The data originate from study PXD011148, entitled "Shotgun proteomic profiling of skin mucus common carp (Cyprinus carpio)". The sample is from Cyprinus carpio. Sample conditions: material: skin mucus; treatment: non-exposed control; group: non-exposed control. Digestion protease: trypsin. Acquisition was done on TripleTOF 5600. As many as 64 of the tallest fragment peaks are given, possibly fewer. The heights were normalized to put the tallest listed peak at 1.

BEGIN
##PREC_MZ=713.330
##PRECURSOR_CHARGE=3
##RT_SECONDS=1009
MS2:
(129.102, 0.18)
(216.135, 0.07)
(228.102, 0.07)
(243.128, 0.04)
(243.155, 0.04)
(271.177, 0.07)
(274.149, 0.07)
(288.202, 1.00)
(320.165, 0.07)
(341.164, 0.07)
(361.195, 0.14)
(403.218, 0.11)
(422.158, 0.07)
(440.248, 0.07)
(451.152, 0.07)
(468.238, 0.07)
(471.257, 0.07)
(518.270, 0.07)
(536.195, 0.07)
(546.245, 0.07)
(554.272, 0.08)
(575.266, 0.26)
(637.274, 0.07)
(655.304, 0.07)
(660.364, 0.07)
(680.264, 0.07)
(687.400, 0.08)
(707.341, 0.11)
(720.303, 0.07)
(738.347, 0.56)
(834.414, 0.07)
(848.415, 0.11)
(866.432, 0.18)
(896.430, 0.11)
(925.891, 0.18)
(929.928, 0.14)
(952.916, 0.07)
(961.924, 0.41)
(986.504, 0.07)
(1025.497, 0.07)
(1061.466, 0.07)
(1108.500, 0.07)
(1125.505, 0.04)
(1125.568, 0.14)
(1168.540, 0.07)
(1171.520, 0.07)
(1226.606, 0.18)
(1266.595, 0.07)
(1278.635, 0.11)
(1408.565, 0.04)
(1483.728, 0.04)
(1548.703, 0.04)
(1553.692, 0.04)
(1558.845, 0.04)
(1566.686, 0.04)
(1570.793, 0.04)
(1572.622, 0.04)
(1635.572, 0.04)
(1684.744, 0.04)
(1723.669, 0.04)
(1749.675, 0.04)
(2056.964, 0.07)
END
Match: SKYEEM(ox)QTSATKYGDDLR (90%)
Intensity explained: 50%
Backbone bonds with an ion: 7 of 17
Peaks accounted for: 288.20 [y2+], 738.35 [y6+], 866.43 [y7+], 1125.57 [y10+], 1226.61 [y11+], 961.92 [y16++], 216.14 [b2+], 637.27 [b5+], 925.89 [b16++], 271.18 [y2-NH3+], 848.42 [y7-H2O+], 554.27 [y10-H2O++], 929.93 [y16-CH4SO++], 952.92 [y16-H2O++], 422.16 [YEE internal]